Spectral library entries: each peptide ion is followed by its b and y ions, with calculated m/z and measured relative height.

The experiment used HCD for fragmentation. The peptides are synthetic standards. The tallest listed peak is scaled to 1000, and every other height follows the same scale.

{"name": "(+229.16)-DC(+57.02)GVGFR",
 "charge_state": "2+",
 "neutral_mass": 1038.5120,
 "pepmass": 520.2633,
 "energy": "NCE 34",
 "peakList": [[175.119, 750, "y1"], [322.187, 30, "y2"], [345.197, 810, "b1"], [379.209, 100, "y3"], [478.277, 30, "y4"], [505.228, 90, "b2"], [535.299, 130, "y5"], [562.249, 370, "b3"], [661.318, 520, "b4"], [695.329, 1000, "y6"], [718.339, 790, "b5"], [865.408, 360, "b6"]]}

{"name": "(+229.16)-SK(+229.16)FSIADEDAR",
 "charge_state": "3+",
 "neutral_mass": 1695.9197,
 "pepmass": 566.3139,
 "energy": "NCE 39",
 "peakList": [[175.119, 250, "y1"], [246.156, 1000, "y2"], [317.202, 40, "b1"], [337.734, 50, "b2^2"], [361.183, 90, "y3"], [411.268, 80, "b3^2"], [454.784, 250, "b4^2"], [490.226, 220, "y4"], [511.326, 170, "b5^2"], [546.845, 140, "b6^2"], [604.358, 470, "b7^2"], [605.253, 40, "y5"], [668.879, 90, "b8^2"], [676.290, 80, "y6"], [690.870, 40, "y10^2"], [726.393, 590, "b9^2"], [761.911, 70, "b10^2"], [789.374, 40, "y7"], [876.406, 50, "y8"], [1023.474, 30, "y9"]]}

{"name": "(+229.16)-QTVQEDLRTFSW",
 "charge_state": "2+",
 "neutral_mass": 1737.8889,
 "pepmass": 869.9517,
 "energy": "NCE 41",
 "peakList": [[205.097, 100, "y1"], [292.129, 150, "y2"], [358.229, 420, "b1"], [459.276, 380, "b2"], [558.345, 280, "b3"], [600.333, 60, "b8^2"], [650.857, 10, "b9^2"], [686.403, 230, "b4"], [696.346, 70, "y5"], [724.391, 10, "b10^2"], [767.907, 20, "b11^2"], [809.430, 1000, "y6"], [815.446, 140, "b5"], [924.457, 90, "y7"], [930.473, 620, "b6"], [1043.557, 80, "b7"], [1053.500, 30, "y8"], [1181.559, 60, "y9"], [1280.627, 50, "y10"], [1381.675, 120, "y11"]]}

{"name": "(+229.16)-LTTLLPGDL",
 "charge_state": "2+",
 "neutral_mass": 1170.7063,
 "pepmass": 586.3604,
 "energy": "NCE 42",
 "peakList": [[132.102, 120, "y1"], [247.129, 120, "y2"], [304.150, 40, "y3"], [343.254, 330, "b1"], [401.203, 400, "y4"], [444.302, 270, "b2"], [545.350, 1000, "b3"], [658.434, 770, "b4"], [771.518, 160, "b5"]]}

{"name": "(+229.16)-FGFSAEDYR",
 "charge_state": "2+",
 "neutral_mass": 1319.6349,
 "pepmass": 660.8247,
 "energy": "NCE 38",
 "peakList": [[175.119, 170, "y1"], [338.182, 1000, "y2"], [377.239, 70, "b1"], [434.260, 60, "b2"], [453.209, 30, "y3"], [581.328, 50, "b3"], [668.361, 50, "b4"], [739.398, 30, "b5"], [868.440, 30, "b6"], [944.411, 20, "y8"], [983.467, 120, "b7"]]}

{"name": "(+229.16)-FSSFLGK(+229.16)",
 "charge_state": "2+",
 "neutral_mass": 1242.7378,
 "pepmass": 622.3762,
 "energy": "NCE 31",
 "peakList": [[376.276, 300, "y1"], [377.239, 780, "b1"], [433.297, 720, "y2"], [464.271, 520, "b2"], [546.381, 710, "y3"], [551.303, 510, "b3"], [693.450, 470, "y4"], [698.371, 570, "b4"], [780.482, 520, "y5"], [811.455, 520, "b5"], [867.514, 1000, "y6"], [868.477, 250, "b6"]]}

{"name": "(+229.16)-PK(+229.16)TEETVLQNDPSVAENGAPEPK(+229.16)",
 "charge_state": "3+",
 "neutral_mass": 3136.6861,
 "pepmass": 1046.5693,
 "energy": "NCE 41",
 "peakList": [[376.276, 120, "y1"], [393.268, 20, "b3^2"], [457.789, 40, "b4^2"], [473.328, 1000, "y2"], [522.310, 160, "b5^2"], [572.834, 370, "b6^2"], [602.371, 50, "y3"], [622.369, 320, "b7^2"], [678.911, 130, "b8^2"], [684.481, 60, "b2"], [699.424, 480, "y4"], [742.940, 60, "b9^2"], [770.461, 50, "y5"], [785.529, 30, "b3"], [799.961, 40, "b10^2"], [827.482, 60, "y6"], [857.475, 130, "b11^2"], [914.571, 70, "b4"], [941.525, 70, "y7"], [1043.614, 130, "b5"], [1070.568, 20, "y8"], [1141.605, 50, "y9"], [1144.661, 160, "b6"], [1243.730, 140, "b7"], [1356.814, 90, "b8"], [1424.758, 20, "y12"], [1484.872, 40, "b9"], [1598.915, 30, "b10"], [1713.942, 30, "b11"]]}

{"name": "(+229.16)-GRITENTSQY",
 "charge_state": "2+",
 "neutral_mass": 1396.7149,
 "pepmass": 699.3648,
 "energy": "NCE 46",
 "peakList": [[182.081, 1000, "y1"], [287.192, 326, "b1"], [310.140, 70, "y2"], [393.737, 837, "b5^2"], [443.293, 651, "b2"], [450.759, 977, "b6^2"], [501.283, 302, "b7^2"], [544.799, 233, "b8^2"], [556.377, 116, "b3"], [608.828, 47, "b9^2"], [657.424, 140, "b4"], [786.467, 512, "b5"], [900.510, 465, "b6"], [1001.558, 70, "b7"], [1088.590, 93, "b8"]]}

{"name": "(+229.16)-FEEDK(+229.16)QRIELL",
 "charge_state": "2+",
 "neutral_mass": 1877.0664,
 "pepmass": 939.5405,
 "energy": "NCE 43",
 "peakList": [[132.102, 30, "y1"], [245.186, 70, "y2"], [377.239, 680, "b1"], [506.281, 620, "b2"], [554.308, 60, "b5^2"], [564.869, 240, "y7^2"], [618.337, 100, "b6^2"], [622.382, 40, "y8^2"], [635.324, 320, "b3"], [643.414, 260, "y5"], [686.904, 40, "y9^2"], [696.388, 170, "b7^2"], [750.351, 1000, "b4"], [771.472, 130, "y6"], [817.451, 110, "b9^2"], [1128.730, 670, "y7"], [1235.667, 70, "b6"], [1243.757, 110, "y8"], [1372.800, 100, "y9"], [1501.842, 70, "y10"]]}

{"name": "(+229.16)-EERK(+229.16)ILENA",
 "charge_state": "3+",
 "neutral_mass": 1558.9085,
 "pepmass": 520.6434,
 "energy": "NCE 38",
 "peakList": [[204.098, 419, "y2"], [322.682, 233, "b3^2"], [333.140, 70, "y3"], [359.213, 721, "b1"], [446.225, 23, "y4"], [488.255, 302, "b2"], [501.311, 140, "b4^2"], [536.837, 535, "y7^2"], [557.853, 116, "b5^2"], [601.359, 1000, "y8^2"], [614.395, 93, "b6^2"], [644.357, 70, "b3"], [678.916, 186, "b7^2"], [735.938, 70, "b8^2"], [916.567, 47, "y6"]]}

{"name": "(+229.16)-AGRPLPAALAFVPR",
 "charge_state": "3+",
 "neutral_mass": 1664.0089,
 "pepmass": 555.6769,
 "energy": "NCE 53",
 "peakList": [[120.081, 1000, "imm. F"], [175.119, 430, "y1"], [186.124, 50, "y3^2"], [257.669, 90, "b3^2"], [272.172, 380, "y2"], [301.207, 240, "b1"], [306.195, 30, "b4^2"], [358.229, 180, "b2"], [362.737, 40, "b5^2"], [371.240, 60, "y3"], [411.263, 50, "b6^2"], [446.782, 190, "b7^2"], [482.301, 400, "b8^2"], [514.330, 30, "b3"], [518.309, 50, "y4"], [538.843, 150, "b9^2"], [574.361, 50, "b10^2"], [589.346, 80, "y5"], [702.430, 30, "y6"], [773.467, 40, "y7"], [844.504, 40, "y8"], [892.557, 30, "b7"], [941.557, 60, "y9"], [963.594, 60, "b8"], [1151.693, 20, "y11"]]}